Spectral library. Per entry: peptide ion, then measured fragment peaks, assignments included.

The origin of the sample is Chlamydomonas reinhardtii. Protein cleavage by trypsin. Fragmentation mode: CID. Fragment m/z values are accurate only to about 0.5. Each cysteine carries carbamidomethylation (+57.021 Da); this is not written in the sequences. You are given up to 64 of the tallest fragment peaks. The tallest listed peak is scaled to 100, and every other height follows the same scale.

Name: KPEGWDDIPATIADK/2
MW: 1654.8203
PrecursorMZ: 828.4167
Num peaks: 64
272.2 6
333.1 7 y(3)
337.2 9 b(3)-H2O
446.2 8 y(4)
518.3 14
547.2 8 y(5)
569.3 10
583.4 6
585.3 8
598.2 15 b(5)
632.2 6
682.3 9
695.3 7 b(6)-H2O
696.3 6
697.4 6 y(7)-H2O
700.3 13
713.3 18 b(6)
714.4 6 b(6) iso1
715.4 51 y(7)
716.3 12 y(7) iso1
740.6 7
764.5 30 y(14)^2
783.3 6
784.4 12
793.4 13
796.6 7
800.4 9
805.8 9
806.6 13
809.5 6
810.4 100 b(7)-H2O
811.4 50 b(7)-H2O iso1
813.5 7
816.3 10
818.7 12
819.6 88 p-H2O^2
941.4 41 b(8)
942.5 10 b(8) iso1
943.5 23 y(9)
1001.2 13
1058.4 27 y(10)
1059.2 12 y(10) iso1
1078.4 6
1079.2 6
1109.5 10 b(10)
1115.8 28
1116.7 12
1164.3 8
1172.8 41
1173.5 20
1174.2 11
1178.7 7
1210.6 8 b(11)
1244.7 7 y(11)
1301.7 27 y(12)
1302.7 15 y(12) iso1
1323.7 17 b(12)
1324.7 8 b(12) iso1
1394.7 11 b(13)
1430.7 21 y(13)
1431.7 8 y(13) iso1
1509.7 14 b(14)
1510.6 8 b(14) iso1
1527.7 8 y(14)
Certainty: high, 98%

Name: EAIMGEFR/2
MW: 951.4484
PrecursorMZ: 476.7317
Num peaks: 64
171.2 3
175.1 2 y(1)
183.0 2
201.2 4 b(2)
239.2 2
268.2 9
284.1 8
285.2 2
296.2 16 b(3)-H2O
297.1 2
314.2 8 b(3)
315.2 1
318.2 4
320.3 6 y(5)^2
322.2 34 y(2)
323.2 4
335.3 17
351.1 33
352.2 5
360.2 1
376.8 17 y(6)^2
391.1 1
391.9 18
399.3 2
408.1 1
427.1 39 b(4)-H2O
428.2 7 b(4)-H2O iso1
441.0 1
442.2 1
445.2 5 b(4)
446.1 1 b(4) iso1
448.3 1
451.2 8 y(3)
452.2 1 y(3) iso1
456.2 2
458.4 4
459.2 6
460.2 4
467.8 27 p-H2O^2
484.2 4 b(5)-H2O
485.3 1 b(5)-H2O iso1
490.2 1
508.2 100 y(4)
509.2 25 y(4) iso1
572.4 4
585.2 2
593.4 1
609.3 2
613.2 21 b(6)-H2O
614.2 5 b(6)-H2O iso1
621.1 1
631.2 1
638.4 1
639.2 50 y(5)
640.2 16 y(5) iso1
668.4 1
669.3 31
670.3 9
752.3 8 y(6)
753.3 4 y(6) iso1
760.3 4 b(7)-H2O
761.3 1 b(7)-H2O iso1
782.4 4
783.4 2
Certainty: high, 99%

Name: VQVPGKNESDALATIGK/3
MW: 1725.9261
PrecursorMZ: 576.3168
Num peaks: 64
210.2 3
211.2 4 b(2)-NH3
212.2 3
228.3 11 b(2)
282.4 2
325.4 2
327.3 10 b(3)
328.3 2
353.4 4
372.4 2
400.8 2
418.5 2
463.2 2
489.5 5 y(5)
490.7 2
498.2 1
514.5 1
519.1 4
520.2 1
527.9 2
537.5 2
541.4 4
543.6 2
548.5 1
555.0 1
558.3 9
559.3 12
560.5 2
561.6 1
563.6 5 b(11)^2
564.7 4
565.5 2
566.8 4
567.7 5
602.5 3 y(6)
613.5 2
620.0 2
655.5 1
664.5 2
666.4 1
673.5 2 y(7)
691.8 2
692.6 3
694.0 2
701.2 100 y(14)^2
726.4 2
727.6 2
728.4 3
741.4 2
742.2 2
749.8 2
750.4 28 y(15)^2
751.0 33
776.5 2
777.6 4
788.4 2
799.4 2
800.5 17
806.1 2
814.7 1
871.4 3
875.4 1
969.5 1
984.6 2
Certainty: high, 99%